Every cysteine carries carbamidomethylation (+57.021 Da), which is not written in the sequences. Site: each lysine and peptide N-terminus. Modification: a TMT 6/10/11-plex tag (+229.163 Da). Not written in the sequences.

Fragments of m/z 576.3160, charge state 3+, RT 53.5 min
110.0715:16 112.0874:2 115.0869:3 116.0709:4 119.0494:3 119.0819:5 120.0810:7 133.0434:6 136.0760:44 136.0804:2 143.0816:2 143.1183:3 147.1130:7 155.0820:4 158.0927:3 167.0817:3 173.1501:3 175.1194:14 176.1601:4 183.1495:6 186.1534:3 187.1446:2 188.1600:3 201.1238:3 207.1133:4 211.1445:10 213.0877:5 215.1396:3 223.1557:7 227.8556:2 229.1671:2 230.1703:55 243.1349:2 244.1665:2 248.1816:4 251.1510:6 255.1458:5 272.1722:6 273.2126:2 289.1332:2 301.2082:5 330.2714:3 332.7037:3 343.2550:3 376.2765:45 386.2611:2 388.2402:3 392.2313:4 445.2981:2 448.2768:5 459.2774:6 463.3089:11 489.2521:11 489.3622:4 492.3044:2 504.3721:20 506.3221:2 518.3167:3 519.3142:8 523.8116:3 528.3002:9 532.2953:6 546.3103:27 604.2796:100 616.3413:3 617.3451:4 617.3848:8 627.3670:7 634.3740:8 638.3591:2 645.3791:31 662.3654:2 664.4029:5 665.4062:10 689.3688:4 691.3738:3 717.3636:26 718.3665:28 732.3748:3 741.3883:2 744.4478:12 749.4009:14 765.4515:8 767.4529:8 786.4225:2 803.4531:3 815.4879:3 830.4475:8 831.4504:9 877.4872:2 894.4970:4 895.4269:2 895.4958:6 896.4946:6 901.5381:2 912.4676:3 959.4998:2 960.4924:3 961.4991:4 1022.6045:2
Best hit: SAASVVAYDGNSK (0.98)
Modified residues: only the fixed ones | Monoisotopic mass: 1725.9303 Da | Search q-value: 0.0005 | Source protein: LIM and SH3 domain protein Lasp (Lasp, Q8I7C3) | Location: 412-424 | Neutral mass: 1725.926 Da
Peak labels:
230.1703,cleaved tag
376.2765,y1
136.0760,imm Y
645.3791,b5
546.3103,b4
749.4009,y5
744.4478,b6
463.3089,y2
528.3002,b4-18
617.3848,a5
634.3740,y4
223.1557,y2-18(2+)
627.3670,b5-18
459.2774,b3
617.3451,y4-17
388.2402,b2
815.4879,b7
912.4676,y6
732.3748,y5-17
518.3167,a4
445.2981,y2-18

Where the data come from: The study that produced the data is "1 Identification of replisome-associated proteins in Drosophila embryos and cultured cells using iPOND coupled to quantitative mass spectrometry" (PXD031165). Sampled organism(s): Drosophila melanogaster. Sample conditions: extract: iPOND streptavidin pull-down of EdU-labelled nascent chromatin; multiplexed conditions: EdU pulse and thymidine chase replicates. The proteins had been digested by trypsin. Precursors were fragmented using HCD.